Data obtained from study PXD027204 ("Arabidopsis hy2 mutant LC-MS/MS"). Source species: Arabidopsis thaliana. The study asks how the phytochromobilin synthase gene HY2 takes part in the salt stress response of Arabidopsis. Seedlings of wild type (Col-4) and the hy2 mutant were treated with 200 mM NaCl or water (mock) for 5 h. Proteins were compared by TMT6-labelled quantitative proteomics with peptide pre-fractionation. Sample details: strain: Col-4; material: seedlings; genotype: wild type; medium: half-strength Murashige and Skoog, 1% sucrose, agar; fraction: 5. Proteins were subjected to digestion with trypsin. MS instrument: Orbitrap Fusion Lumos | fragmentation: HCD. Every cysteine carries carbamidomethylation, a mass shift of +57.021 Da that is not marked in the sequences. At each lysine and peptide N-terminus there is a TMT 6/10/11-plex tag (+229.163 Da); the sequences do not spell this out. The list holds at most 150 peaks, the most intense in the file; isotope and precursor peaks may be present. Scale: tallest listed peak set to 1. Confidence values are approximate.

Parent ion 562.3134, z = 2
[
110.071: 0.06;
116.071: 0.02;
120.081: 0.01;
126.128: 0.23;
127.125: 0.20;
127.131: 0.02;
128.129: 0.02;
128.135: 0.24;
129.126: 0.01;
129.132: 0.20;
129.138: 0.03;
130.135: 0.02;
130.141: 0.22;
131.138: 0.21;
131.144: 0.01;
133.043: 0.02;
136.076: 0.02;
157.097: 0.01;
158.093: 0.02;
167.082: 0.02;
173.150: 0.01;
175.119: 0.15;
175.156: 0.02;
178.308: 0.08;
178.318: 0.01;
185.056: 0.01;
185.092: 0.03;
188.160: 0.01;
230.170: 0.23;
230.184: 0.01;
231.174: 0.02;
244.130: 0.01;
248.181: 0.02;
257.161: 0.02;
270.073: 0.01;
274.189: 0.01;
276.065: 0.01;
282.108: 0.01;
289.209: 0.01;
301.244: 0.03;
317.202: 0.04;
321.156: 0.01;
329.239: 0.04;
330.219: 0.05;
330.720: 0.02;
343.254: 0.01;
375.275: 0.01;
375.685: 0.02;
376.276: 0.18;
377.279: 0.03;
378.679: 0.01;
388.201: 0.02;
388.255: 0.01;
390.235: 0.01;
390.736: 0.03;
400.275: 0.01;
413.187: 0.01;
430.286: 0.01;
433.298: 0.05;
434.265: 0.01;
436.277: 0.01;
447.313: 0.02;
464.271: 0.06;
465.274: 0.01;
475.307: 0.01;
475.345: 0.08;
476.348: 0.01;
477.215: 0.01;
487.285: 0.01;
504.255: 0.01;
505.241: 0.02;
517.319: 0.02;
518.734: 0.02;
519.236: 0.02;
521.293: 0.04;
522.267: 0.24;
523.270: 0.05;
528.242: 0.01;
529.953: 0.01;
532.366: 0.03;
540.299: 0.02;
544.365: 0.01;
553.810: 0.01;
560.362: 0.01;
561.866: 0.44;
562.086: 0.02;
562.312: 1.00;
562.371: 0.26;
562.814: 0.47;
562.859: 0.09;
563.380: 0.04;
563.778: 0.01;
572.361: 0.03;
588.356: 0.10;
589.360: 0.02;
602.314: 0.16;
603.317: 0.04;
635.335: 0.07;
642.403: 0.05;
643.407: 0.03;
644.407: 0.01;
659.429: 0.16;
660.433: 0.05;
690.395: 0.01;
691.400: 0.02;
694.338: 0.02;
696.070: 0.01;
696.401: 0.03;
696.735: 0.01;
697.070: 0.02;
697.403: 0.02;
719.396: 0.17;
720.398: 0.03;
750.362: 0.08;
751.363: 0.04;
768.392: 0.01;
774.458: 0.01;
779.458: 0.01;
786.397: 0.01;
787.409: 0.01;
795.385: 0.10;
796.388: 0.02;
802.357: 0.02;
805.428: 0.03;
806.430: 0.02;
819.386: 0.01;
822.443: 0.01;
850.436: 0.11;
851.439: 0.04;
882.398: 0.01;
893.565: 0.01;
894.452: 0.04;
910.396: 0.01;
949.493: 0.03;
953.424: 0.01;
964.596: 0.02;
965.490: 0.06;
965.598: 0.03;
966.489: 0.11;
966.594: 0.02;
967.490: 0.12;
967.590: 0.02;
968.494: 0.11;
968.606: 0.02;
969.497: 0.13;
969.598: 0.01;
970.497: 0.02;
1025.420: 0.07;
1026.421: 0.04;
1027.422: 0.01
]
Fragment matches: precursor^2 at 562.312, precursor^2+i at 562.814, reporter ion at 128.135, tag ion at 230.170, reporter ion at 126.128, reporter ion at 130.141, reporter ion at 131.138, reporter ion at 129.132, reporter ion at 127.125, b5 at 719.396, y1 at 175.119, b6 at 850.436, y7 at 795.385, b4 at 588.356, b6+i at 851.439, b1 at 329.239, b5+i at 720.398, a1 at 301.244, reporter ion at 129.138, y2-17 at 257.161, y7+i at 796.388, reporter ion at 127.131, y1-17 at 158.093, b4+i at 589.360, a5 at 691.400, reporter ion at 128.129, tag ion+i at 231.174, reporter ion at 130.135, y6 at 694.338, y3-17 at 388.201, b3 at 517.319, b2 at 430.286, reporter ion at 129.126, a6 at 822.443, reporter ion at 131.144, a4 at 560.362, y2 at 274.189
Best match: VTSAMMVR (very strong)
Mods: only the fixed ones
Molecular formula: C44[13C]4H87N12[15N]O13S2
Calculated monoisotopic mass: 1122.6092 Da
Share of listed intensity explained: 49%
Cleavages seen: 7 of 7
Observed mass: 1122.612 Da
Residues whose order the peaks leave open: none